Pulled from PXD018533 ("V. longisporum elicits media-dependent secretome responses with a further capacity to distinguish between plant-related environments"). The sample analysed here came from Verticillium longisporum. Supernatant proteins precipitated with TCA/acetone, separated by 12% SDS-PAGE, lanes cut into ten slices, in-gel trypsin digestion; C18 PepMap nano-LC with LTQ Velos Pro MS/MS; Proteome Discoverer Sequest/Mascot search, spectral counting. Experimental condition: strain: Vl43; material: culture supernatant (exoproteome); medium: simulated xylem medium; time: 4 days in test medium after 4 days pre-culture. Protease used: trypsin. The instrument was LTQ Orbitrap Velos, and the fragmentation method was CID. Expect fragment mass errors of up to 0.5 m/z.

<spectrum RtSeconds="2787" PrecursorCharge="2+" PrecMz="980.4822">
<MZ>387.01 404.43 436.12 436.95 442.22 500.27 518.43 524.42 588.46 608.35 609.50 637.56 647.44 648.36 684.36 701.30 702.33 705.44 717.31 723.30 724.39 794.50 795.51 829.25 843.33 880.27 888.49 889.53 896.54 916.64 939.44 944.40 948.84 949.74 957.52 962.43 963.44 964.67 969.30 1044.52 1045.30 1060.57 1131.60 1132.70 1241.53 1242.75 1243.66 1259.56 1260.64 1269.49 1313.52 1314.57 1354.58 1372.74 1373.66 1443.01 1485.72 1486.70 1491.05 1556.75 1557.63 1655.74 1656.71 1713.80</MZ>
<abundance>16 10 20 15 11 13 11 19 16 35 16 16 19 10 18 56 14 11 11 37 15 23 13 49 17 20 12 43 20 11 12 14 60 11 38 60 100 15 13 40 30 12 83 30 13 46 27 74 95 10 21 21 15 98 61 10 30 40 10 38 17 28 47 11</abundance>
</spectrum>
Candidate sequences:
1. M[+15.9949]GAQALIQSSYFENVGTK (0.99)
Calculated monoisotopic mass: 1958.9408 Da
Precursor mass error: +4.6 ppm
Cleavages seen: 11 of 17
Peak assignments: 518.43 [y5], 647.44 [y6], 794.50 [y7], 957.52 [y8], 1044.52 [y9], 1131.60 [y10], 1259.56 [y11], 1372.74 [y12], 1485.72 [y13], 1556.75 [y14], 701.30 [b7], 1313.52 [b12], 1655.74 [b15], 500.27 [y5-H2O], 939.44 [y8-H2O], 1241.53 [y11-H2O], 1354.58 [y12-H2O], 684.36 [b7-NH3], 888.49 [a9], 648.36 [y6+i], 702.33 [b7+i], 795.51 [y7+i], 1132.70 [y10+i], 1314.57 [b12+i], 1373.66 [y12+i], 1557.63 [y14+i]